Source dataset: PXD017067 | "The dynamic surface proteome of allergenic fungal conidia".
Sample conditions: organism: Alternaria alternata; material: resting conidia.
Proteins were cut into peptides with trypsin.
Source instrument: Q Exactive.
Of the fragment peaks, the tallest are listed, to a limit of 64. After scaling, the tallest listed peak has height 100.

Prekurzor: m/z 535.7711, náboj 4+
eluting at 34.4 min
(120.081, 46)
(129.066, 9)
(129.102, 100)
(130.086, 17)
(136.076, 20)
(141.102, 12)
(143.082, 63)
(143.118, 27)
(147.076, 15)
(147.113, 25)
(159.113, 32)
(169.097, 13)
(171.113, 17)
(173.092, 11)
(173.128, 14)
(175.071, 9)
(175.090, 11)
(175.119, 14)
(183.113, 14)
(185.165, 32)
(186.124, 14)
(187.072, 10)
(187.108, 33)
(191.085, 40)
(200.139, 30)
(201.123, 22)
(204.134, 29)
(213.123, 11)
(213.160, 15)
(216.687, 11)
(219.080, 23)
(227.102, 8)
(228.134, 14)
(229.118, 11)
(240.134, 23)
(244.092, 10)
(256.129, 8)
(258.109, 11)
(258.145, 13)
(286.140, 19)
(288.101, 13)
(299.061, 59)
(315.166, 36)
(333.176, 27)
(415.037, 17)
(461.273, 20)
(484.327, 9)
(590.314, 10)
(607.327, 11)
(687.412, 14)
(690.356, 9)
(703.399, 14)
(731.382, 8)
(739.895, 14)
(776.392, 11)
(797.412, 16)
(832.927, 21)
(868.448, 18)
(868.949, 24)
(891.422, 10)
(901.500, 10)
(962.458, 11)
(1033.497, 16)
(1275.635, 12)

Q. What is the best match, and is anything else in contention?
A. VSSMAADVYRIEDLEKEGK
Confidence: 99%

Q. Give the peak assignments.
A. {"129.102": "y1-H2O", "315.166": "y3-H2O", "187.108": "b2", "159.113": "a2", "204.134": "y2", "333.176": "y3", "147.113": "y1", "868.949": "y15²⁺ isotope", "832.927": "y14²⁺", "461.273": "y4", "136.076": "imm(Y)", "286.140": "ADV internal", "868.448": "y15²⁺", "130.086": "y1-NH3", "797.412": "y13²⁺", "186.124": "y2-H2O", "703.399": "y6", "739.895": "y12²⁺", "169.097": "b2-H2O", "258.109": "AAD internal", "590.314": "y5", "690.356": "y11²⁺", "731.382": "y12-NH3²⁺", "256.129": "b3-H2O"}

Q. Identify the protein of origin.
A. DUF6699 domain-containing protein (AA0117_g6420, A0A4Q4NFR3, Alternaria alternata), residues 30 to 48; it is shared, with other genes numbering 1.

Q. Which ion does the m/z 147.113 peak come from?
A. m/z 147.113 is due to y1, that is, the last residue (K), charge 1+.